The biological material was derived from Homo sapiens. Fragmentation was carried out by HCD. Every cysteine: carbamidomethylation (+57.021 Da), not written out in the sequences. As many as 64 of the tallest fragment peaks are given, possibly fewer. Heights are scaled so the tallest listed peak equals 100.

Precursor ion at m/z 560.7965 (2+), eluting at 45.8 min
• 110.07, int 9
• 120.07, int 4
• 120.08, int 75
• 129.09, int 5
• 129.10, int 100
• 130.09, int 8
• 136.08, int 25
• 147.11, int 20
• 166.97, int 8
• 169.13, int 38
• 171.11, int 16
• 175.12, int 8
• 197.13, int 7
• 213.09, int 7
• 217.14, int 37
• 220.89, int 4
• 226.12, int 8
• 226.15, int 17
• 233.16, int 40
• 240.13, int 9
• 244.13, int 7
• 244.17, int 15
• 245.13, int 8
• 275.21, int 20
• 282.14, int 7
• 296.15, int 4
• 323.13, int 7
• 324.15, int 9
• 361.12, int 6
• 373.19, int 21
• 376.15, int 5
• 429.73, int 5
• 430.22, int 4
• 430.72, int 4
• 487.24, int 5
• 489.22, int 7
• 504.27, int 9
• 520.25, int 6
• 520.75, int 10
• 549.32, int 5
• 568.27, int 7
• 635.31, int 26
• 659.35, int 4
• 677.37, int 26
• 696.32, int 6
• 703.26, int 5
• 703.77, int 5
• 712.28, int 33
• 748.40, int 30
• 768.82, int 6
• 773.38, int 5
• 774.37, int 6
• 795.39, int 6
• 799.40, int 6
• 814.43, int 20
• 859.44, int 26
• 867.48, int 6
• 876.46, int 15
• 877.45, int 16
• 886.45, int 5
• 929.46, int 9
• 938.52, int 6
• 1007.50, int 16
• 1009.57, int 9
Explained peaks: 129.10: y1-H2O, 130.09: y1-NH3, 147.11: y1, 217.14: a2, 244.13: y4-NH3²⁺, 245.13: b2, 275.21: y2, 361.12: int MND, 373.19: b3, 429.73: y7-H2O²⁺, 430.22: y7-NH3²⁺, 504.27: y4, 635.31: y5, 748.40: y6, 859.44: y7-NH3, 876.46: y7, 877.45: y7 M+1, 1007.50: y8
Call: LMQLMNDKK
Est. probability: 0.99
Modified residues: none | Elemental formula: C47H85N13O14S2 | Error: +0.4 ppm | Share of listed intensity explained: 41% | Bonds covered: 7 of 8 | Protein match: KH domain-containing RNA-binding protein QKI (QKI, Q96PU8) | Location: 18-26 | Species: Homo sapiens